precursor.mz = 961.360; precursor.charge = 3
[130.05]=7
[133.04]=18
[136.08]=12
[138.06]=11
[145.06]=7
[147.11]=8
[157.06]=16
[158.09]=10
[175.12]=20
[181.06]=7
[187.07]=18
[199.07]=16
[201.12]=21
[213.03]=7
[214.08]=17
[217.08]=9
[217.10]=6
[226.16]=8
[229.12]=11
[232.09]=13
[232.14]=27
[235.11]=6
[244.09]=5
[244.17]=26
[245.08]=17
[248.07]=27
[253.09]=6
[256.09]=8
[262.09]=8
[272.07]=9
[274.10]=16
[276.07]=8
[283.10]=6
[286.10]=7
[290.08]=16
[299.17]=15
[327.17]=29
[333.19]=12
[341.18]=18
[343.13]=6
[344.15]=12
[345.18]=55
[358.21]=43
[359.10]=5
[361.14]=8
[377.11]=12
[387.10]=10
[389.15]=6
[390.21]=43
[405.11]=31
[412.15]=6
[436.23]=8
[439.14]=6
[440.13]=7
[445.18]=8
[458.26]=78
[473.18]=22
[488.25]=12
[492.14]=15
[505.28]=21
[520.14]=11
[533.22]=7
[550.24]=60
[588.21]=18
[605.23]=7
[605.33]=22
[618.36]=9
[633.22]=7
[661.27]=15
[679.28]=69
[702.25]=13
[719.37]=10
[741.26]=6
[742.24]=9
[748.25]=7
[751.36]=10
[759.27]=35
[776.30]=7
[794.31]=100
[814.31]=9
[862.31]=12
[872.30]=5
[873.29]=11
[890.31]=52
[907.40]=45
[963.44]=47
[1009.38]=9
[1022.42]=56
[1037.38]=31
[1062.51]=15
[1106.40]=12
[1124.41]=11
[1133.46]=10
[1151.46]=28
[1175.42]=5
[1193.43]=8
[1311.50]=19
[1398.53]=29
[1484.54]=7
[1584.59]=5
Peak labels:
ion	m/z
y1	175.12
y2	232.14
y3	333.19
y4	390.21
y5	550.24
y6	679.28
y7	794.31
y8	907.40
y9	1022.42
y10	1151.46
y11	1311.50
y12	1398.53
y14	1584.59
b4	473.18
b5	588.21
b6	702.25
b7	759.27
b8	890.31
b9	1037.38
b10	1124.41
b14	1484.54
y1-NH3	158.09
y5-NH3	533.22
y6-H2O	661.27
y7-H2O	776.30
y7-NH3 2+	389.15
y10-H2O	1133.46
b7-H2O	741.26
b7-NH3	742.24
b8-H2O	872.30
b8-NH3	873.29
b10-H2O	1106.40
b11-H2O	1193.43
a2	145.06
a4	445.18
a8	862.31
a9	1009.38
int. GE	187.07
int. ES-H2O	199.07
int. DI-CO	201.12
int. SSG-H2O	214.08
int. ES	217.08
int. FS-H2O	217.10
int. DI	229.12
int. SSG	232.09
int. FS	235.11
int. ED	245.08
int. SC[Carbamidomethyl]	248.07
int. HD	253.09
int. SGE-H2O	256.09
int. C[Carbamidomethyl]E-CO	262.09
int. C[Carbamidomethyl]E-H2O	272.07
int. SGE	274.10
int. C[Carbamidomethyl]E	290.08
int. DID	344.15
int. ESC[Carbamidomethyl]-H2O	359.10
int. SSGE	361.14
int. ESC[Carbamidomethyl]	377.11
int. C[Carbamidomethyl]ED-H2O	387.10
int. C[Carbamidomethyl]ED	405.11
int. SC[Carbamidomethyl]ED	492.14
immonium C(cam)	133.04
immonium Y	136.08
Putative IDs:
- DGYHDNGMFSSSGESC[Carbamidomethyl]EDIDEC[Carbamidomethyl]GTGR	0.99
Modified residues: carbamidomethylation on C16 and carbamidomethylation on C22
Theoretical neutral mass: 2881.0498 Da
Backbone bonds with an ion: 20 of 25
Organism: Equus caballus

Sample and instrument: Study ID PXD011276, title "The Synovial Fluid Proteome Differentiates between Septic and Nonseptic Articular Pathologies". Biological source: Equus caballus. The sample: material: synovial fluid; health: osteochondrosis; extract: ProteoMiner low-abundance protein enrichment, on-bead tryptic digest. Enzymatic digestion was performed using trypsin. Instrument of acquisition: Q Exactive.